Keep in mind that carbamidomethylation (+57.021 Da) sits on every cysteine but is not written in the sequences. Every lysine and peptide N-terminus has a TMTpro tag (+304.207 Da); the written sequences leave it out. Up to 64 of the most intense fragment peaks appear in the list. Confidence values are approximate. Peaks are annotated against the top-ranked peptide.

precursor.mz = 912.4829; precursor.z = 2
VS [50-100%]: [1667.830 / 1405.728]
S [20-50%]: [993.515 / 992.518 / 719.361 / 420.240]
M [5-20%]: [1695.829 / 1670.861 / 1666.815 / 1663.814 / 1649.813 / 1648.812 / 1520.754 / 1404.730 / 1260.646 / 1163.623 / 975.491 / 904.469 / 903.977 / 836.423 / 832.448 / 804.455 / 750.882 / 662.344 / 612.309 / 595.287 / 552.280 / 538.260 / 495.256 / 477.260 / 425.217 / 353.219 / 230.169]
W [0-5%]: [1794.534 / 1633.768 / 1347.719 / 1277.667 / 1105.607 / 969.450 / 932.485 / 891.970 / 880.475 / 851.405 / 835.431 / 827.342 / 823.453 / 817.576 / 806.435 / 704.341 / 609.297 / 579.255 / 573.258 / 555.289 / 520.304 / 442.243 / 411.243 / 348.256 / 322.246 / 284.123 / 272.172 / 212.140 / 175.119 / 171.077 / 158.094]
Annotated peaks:
175.119 y1 +R
272.172 y2 +P
442.243 y4 +P[+15.9949]G
555.289 y5 +P[+15.9949]
612.309 y6 +G
992.518 y10
1105.607 y11 +I
1347.719 y14 +ANG
1404.730 y15 +G
420.240 b1 +D
477.260 b2 +G
662.344 b4 +AN
719.361 b5 +G
832.448 b6 +I
1649.813 b15
158.094 y1-NH3
425.217 y4-NH3
538.260 y5-NH3
595.287 y6-NH3
975.491 y10-NH3
520.304 a3
804.455 a6
903.977 precursor-NH3++
284.123 internal GP[+15.9949]P[+15.9949]
993.515 y10 isotope
Possible sequences: {"DGANGIP[+15.9949]GPIGP[+15.9949]P[+15.9949]GPR": 0.65}

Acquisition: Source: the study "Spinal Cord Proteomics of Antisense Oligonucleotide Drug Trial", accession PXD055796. Sample origin: Homo sapiens. Conditions of this sample: run type: fraction series; material: spinal cord tissue; extract: high-pH reversed-phase peptide fraction; fraction: 62. The proteins underwent trypsin digestion. Measured on Orbitrap Astral (HCD).